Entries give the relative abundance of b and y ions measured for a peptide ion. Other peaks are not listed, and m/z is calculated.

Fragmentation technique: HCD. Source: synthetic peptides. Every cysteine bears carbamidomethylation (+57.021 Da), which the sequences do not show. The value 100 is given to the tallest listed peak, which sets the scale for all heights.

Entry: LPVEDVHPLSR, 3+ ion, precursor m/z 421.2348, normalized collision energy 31
(175.119,4%) y1
(211.144,5%) b2
(236.648,24%) y4++
(262.151,6%) y2
(305.177,13%) y5++
(354.711,11%) y6++
(375.235,8%) y3
(412.225,6%) y7++
(472.288,100%) y4
(476.746,25%) y8++
(526.280,24%) y9++
(554.282,3%) b5
(574.807,10%) y10++
(609.347,22%) y5
(708.415,9%) y6
(823.442,12%) y7
(952.485,19%) y8
(1051.553,4%) y9

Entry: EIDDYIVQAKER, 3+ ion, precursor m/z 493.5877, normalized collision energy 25
(175.119,2%) y1
(243.134,3%) b2
(252.150,1%) y4++
(304.162,2%) y2
(316.180,5%) y5++
(365.714,27%) y6++
(422.256,37%) y7++
(432.257,2%) y3
(503.294,6%) y4
(503.788,39%) y8++
(561.301,31%) y9++
(618.815,100%) y10++
(631.352,10%) y5
(675.357,2%) y11++
(730.421,12%) y6
(843.505,2%) y7

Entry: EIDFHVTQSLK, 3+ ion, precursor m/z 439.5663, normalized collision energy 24
(147.113,4%) y1
(347.229,4%) y3
(406.735,28%) y7++
(475.287,3%) y4
(480.269,25%) y8++
(537.783,100%) y9++
(576.335,10%) y5
(594.325,3%) y10++
(675.404,10%) y6
(812.462,3%) y7